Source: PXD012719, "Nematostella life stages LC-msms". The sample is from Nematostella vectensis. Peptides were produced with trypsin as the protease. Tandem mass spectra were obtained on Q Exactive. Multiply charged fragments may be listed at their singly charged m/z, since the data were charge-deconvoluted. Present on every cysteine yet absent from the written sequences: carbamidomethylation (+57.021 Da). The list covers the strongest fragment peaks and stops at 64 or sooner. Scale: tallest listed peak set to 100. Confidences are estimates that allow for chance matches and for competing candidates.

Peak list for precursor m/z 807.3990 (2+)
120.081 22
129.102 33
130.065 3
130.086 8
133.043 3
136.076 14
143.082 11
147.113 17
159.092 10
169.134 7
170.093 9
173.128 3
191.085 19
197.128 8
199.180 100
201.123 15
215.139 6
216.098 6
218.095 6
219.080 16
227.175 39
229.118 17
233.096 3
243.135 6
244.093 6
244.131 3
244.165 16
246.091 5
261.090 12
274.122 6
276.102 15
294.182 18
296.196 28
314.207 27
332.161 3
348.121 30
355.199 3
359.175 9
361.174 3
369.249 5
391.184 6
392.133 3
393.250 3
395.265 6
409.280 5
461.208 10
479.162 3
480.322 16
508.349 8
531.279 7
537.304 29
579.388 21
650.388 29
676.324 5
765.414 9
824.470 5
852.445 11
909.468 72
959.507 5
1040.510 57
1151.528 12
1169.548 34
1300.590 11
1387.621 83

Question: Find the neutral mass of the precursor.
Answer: (m/z − 1.00728) × 2 = 1612.783 Da.

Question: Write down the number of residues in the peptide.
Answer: The peptide has 15 residues.

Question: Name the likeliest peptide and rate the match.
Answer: {"IISMEMGSDIGSVFK": 0.99}

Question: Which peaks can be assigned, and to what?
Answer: y1 = 147.113, y2 = 294.182, y3 = 393.250, y5 = 537.304, y6 = 650.388, y7 = 765.414, y8 = 852.445, y9 = 909.468, y10 = 1040.510, y11 = 1169.548, y12 = 1300.590, y13 = 1387.621, b2 = 227.175, b3 = 314.207, y1-18 = 129.102, y1-17 = 130.086, b3-18 = 296.196, a2 = 199.180, internal IS-28 = 173.128, internal SM-28 = 191.085, internal IS = 201.123, internal SM = 219.080, internal DI = 229.118, internal ME-28 = 233.096, internal GSV = 244.131, internal ME = 261.090, internal MGS = 276.102, internal ISM = 332.161, internal SME = 348.121, internal MEM = 392.133, internal ISME = 461.208, internal SMEM = 479.162, Imm-F = 120.081

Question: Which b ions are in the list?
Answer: b2 and b3.

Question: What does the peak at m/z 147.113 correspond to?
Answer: The signal at m/z 147.113 is annotated y1: the last residue (K), charge 1+.